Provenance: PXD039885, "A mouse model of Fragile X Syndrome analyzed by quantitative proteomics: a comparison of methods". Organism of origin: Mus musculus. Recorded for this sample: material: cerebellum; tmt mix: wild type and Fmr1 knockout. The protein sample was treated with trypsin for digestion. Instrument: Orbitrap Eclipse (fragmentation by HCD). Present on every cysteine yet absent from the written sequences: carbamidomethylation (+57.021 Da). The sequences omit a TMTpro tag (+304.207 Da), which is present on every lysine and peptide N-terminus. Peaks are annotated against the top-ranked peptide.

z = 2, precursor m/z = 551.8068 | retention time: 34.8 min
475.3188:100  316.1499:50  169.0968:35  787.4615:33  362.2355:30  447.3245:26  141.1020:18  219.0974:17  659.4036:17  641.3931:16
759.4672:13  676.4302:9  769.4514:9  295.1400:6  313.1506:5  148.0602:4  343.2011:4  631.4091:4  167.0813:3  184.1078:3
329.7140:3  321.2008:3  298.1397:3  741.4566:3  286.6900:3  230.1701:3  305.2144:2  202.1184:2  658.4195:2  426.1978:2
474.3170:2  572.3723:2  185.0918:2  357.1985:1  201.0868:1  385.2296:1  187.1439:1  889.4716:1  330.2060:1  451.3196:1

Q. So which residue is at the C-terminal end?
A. Glutamate, written E.

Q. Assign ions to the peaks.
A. 148.06 y1; 219.10 y2; 316.15 y3; 362.24 b1; 475.32 b2; 572.37 b3; 659.40 b4; 787.46 b5; 201.09 y2-H2O; 298.14 y3-H2O; 426.20 y4-H2O; 641.39 b4-H2O; 769.45 b5-H2O; 447.32 a2; 631.41 a4; 759.47 a5; 141.10 int PA-CO; 167.08 int PS-H2O; 169.10 int PA; 185.09 int PS; 295.14 int PSQ-H2O; 313.15 int PSQ; 305.21 whole tag

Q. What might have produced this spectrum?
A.
1) GIPSQPAE (very strong)

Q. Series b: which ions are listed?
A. b1, b2, b3, b4 and b5.

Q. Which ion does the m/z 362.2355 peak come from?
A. The signal at m/z 362.2355 corresponds to b1, namely the first residue (G), charge 1+.